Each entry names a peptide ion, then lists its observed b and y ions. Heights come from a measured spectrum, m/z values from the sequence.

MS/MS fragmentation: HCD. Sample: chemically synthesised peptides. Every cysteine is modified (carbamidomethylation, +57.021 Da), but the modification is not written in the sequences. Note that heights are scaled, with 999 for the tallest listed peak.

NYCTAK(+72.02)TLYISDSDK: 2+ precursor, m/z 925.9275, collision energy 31
147.113	179	y(1)
262.140	157	y(2)
278.114	506	b(2)
349.172	319	y(3)
414.193	71	y(7) 2+
438.144	31	b(3)
464.199	247	y(4)
551.231	993	y(5)
610.229	38	b(5)
621.317	21	y(10) 2+
664.315	426	y(6)
751.845	41	b(12) 2+
827.378	886	y(7)
868.906	80	y(14) 2+
940.462	474	y(8)
1041.510	999	y(9)
1241.626	546	y(10)
1312.663	423	y(11)
1413.711	301	y(12)

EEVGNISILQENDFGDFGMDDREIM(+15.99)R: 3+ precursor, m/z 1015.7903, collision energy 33
175.119	489	y(1)
259.092	999	b(2)
358.161	78	b(3)
418.208	72	y(6) 2+
529.225	155	b(5)
564.281	72	y(4)
642.309	129	b(6)
643.287	390	y(10) 2+
720.382	85	y(5)
729.311	91	y(12) 2+
802.845	525	y(13) 2+
835.409	200	y(6)
917.380	134	y(15) 2+
981.901	139	y(16) 2+
1045.931	303	y(17) 2+
1102.473	532	y(18) 2+
1159.015	156	y(19) 2+
1202.531	639	y(20) 2+
1259.073	99	y(21) 2+
1285.566	156	y(10)
1344.605	159	y(23) 2+

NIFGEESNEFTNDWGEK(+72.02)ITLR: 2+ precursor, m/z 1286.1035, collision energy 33
175.119	810	y(1)
228.134	434	b(2)
288.203	288	y(2)
389.251	522	y(3)
502.335	403	y(4)
702.451	469	y(5)
888.515	713	y(7)
1074.594	999	y(8)
1303.664	499	y(10)
1404.712	689	y(11)
1551.780	607	y(12)

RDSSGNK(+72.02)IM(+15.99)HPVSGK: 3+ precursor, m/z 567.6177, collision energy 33
147.113	528	y(1)
291.166	513	y(3)
409.194	622	b(7) 2+
487.287	999	y(5)
771.382	732	y(7)
817.380	476	b(7)

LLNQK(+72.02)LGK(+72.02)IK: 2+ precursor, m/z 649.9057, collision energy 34
147.113	531	y(1)
227.175	471	b(2)
260.197	393	y(2)
341.218	130	b(3)
460.313	245	y(3)
469.277	86	b(4)
479.800	42	y(7) 2+
517.334	997	y(4)
536.822	67	y(8) 2+
630.419	999	y(5)
669.393	86	b(5)
830.535	776	y(6)
958.593	252	y(7)
1072.636	887	y(8)
1185.720	130	y(9)

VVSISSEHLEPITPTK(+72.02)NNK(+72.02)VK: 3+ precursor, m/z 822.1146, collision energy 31
147.113	322	y(1)
199.144	850	b(2)
246.181	87	y(2)
286.176	235	b(3)
437.753	26	y(6) 2+
446.297	62	y(3)
488.277	69	y(7) 2+
536.803	796	y(8) 2+
541.280	43	b(10) 2+
560.340	119	y(4)
587.327	412	y(9) 2+
589.806	73	b(11) 2+
646.348	29	b(12) 2+
674.383	220	y(5)
692.396	86	y(11) 2+
696.872	29	b(13) 2+
702.367	40	b(7)
839.426	122	b(8)
874.499	135	y(6)
881.989	42	y(14) 2+
952.510	161	b(9)
975.547	190	y(7)
990.026	4	y(16) 2+
1010.023	5	b(18) 2+
1033.542	37	y(17) 2+
1072.600	999	y(8)
1081.552	610	b(10)
1090.084	40	y(18) 2+
1133.600	342	y(19) 2+
1159.616	34	b(20) 2+
1173.647	248	y(9)
1178.605	21	b(11)
1183.134	8	y(20) 2+
1286.731	41	y(10)
1291.689	171	b(12)
1383.784	278	y(11)
1392.737	45	b(13)
1512.827	65	y(12)
1625.911	29	y(13)

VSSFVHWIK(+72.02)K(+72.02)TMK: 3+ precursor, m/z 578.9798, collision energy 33
147.113	475	y(1)
187.108	330	b(2)
278.153	212	y(2)
379.201	282	y(3)
421.208	53	b(4)
579.317	276	y(4)
608.331	761	y(8) 2+
657.866	183	y(9) 2+
731.400	89	y(10) 2+
774.916	338	y(11) 2+
779.433	490	y(5)
818.432	783	y(12) 2+
892.517	598	y(6)
1078.597	999	y(7)
1215.655	495	y(8)
1314.724	115	y(9)

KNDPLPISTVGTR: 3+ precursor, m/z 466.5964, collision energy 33
175.119	288	y(1)
216.632	6	y(4) 2+
228.116	6	b(4) 2+
243.145	36	b(2)
267.156	7	y(5) 2+
276.167	27	y(2)
284.658	19	b(5) 2+
333.184	371	b(6) 2+
333.188	371	y(3)
358.172	203	b(3)
415.740	30	y(8) 2+
432.257	221	y(4)
455.225	172	b(4)
533.301	208	b(10) 2+
533.304	208	y(5)
568.309	999	b(5)
620.336	997	y(6)
665.362	17	b(6)
733.420	177	y(7)
778.446	48	b(7)
830.473	227	y(8)
865.478	7	b(8)
966.525	12	b(9)

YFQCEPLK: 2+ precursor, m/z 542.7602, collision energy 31
147.113	539	y(1)
260.197	118	y(2)
311.139	301	b(2)
357.250	999	y(3)
387.694	44	y(6) 2+
439.198	96	b(3)
461.229	111	y(7) 2+
486.292	218	y(4)
599.228	24	b(4)
646.323	662	y(5)
728.271	21	b(5)
774.381	989	y(6)
921.450	639	y(7)
938.408	18	b(7)

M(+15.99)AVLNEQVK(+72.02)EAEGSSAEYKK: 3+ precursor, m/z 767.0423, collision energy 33
147.113	205	y(1)
219.080	691	b(2)
275.208	149	y(2)
318.148	999	b(3)
431.232	108	b(4)
435.222	118	y(8) 2+
438.271	239	y(3)
545.275	59	b(5)
551.284	66	b(9) 2+
567.314	94	y(4)
599.783	58	y(11) 2+
638.351	127	y(5)
674.318	123	b(6)
699.841	213	y(12) 2+
725.383	138	y(6)
802.376	215	b(7)
812.415	151	y(7)
813.404	120	y(14) 2+
869.436	715	y(8)
877.926	79	y(15) 2+
901.445	207	b(8)
934.947	149	y(16) 2+
991.489	228	y(17) 2+
998.479	463	y(9)
1041.023	72	y(18) 2+
1069.516	771	y(10)
1198.559	735	y(11)
1398.675	524	y(12)
1497.743	177	y(13)

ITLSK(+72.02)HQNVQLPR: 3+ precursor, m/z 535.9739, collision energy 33
175.119	124	y(1)
215.139	466	b(2)
272.172	562	y(2)
385.256	300	y(3)
427.746	11	y(7) 2+
496.275	747	y(8) 2+
513.314	487	y(4)
547.304	11	b(9) 2+
596.333	355	y(9) 2+
612.383	217	y(5)
639.849	722	y(10) 2+
696.391	875	y(11) 2+
716.401	136	b(12) 2+
726.426	552	y(6)
746.915	999	y(12) 2+
854.484	878	y(7)
880.489	36	b(7)
991.543	769	y(8)
994.532	21	b(8)
1093.600	14	b(9)
1191.659	66	y(9)
1221.659	58	b(10)
1278.691	117	y(10)

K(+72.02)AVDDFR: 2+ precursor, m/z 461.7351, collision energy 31
175.119	433	y(1)
272.160	425	b(2)
322.187	999	y(2)
371.229	183	b(3)
437.214	176	y(3)
486.256	27	b(4)
552.241	277	y(4)
601.283	94	b(5)
651.310	796	y(5)
722.347	682	y(6)
748.351	4	b(6)

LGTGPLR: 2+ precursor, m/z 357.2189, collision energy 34
171.113	189	b(2)
175.119	999	y(1)
288.203	267	y(2)
385.256	52	y(3)
442.277	165	y(4)
543.325	25	y(5)

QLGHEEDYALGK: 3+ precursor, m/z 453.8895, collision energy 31
147.113	450	y(1)
159.113	19	y(3) 2+
194.631	49	y(4) 2+
204.134	999	y(2)
218.619	8	b(4) 2+
242.150	44	b(2)
276.163	83	y(5) 2+
283.140	26	b(5) 2+
317.218	562	y(3)
388.255	490	y(4)
398.198	11	y(7) 2+
462.719	3	y(8) 2+
486.707	4	b(8) 2+
522.225	20	b(9) 2+
531.249	156	y(9) 2+
551.319	218	y(5)
559.759	176	y(10) 2+
616.301	77	y(11) 2+
666.346	156	y(6)
694.315	7	b(6)
795.388	80	y(7)
809.342	15	b(7)
924.431	85	y(8)
972.406	13	b(8)
1043.443	1	b(9)